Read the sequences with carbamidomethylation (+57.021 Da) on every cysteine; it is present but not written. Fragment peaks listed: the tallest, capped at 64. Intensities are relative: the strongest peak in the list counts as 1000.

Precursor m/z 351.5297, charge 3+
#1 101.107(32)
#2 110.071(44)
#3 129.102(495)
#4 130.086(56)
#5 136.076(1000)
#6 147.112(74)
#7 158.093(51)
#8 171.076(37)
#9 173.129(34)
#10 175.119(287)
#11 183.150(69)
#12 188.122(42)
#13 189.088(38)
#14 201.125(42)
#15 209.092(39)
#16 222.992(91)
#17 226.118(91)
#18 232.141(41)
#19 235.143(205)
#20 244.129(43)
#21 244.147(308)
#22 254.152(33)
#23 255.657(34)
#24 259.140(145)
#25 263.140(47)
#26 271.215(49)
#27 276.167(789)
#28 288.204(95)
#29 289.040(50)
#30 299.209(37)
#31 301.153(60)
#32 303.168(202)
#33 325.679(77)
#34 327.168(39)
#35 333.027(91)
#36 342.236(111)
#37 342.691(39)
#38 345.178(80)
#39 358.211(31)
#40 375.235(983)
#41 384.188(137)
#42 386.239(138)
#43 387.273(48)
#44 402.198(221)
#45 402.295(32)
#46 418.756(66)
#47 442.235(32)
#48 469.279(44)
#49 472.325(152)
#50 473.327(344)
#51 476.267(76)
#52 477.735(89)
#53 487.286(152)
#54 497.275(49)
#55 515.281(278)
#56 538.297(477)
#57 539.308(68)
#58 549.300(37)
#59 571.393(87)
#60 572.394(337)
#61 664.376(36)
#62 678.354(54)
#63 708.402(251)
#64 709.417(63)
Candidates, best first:
- TDKGIYVTR (99%)
PTMs: none
Elemental formula: C46H77N13O15
Theoretical neutral mass: 1051.5662 Da
Explained intensity: 61%
From protein: Tax1-binding protein 3 (TAX1BP3, O14907)
Residues: 51-59
Organism: Homo sapiens
Measured neutral mass: 1051.567 Da
Order not shown by the fragments: none
Peak annotations:
Imm-K 101.107
Imm-Y 136.076
y1-17 158.093
internal VT-28 173.129
y1 175.119
y3^2+ 188.122
a2 189.088
internal VT 201.125
internal YV-28 235.143
internal DK 244.129
y2-17 259.140
internal YV 263.140
y2 276.167
internal KGI 299.209
internal DKG 301.153
b3-18 327.168
b3 345.178
y3-17 358.211
y3 375.235
b4-18 384.188
b4 402.198
y7^2+ 418.756
y8^2+ 476.267
a5 487.286
b5-18 497.275
b5 515.281
y4 538.297
b6 678.354
y6 708.402

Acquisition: Taxon: Homo sapiens. Cleavage enzyme: trypsin. The data were collected using HCD fragmentation.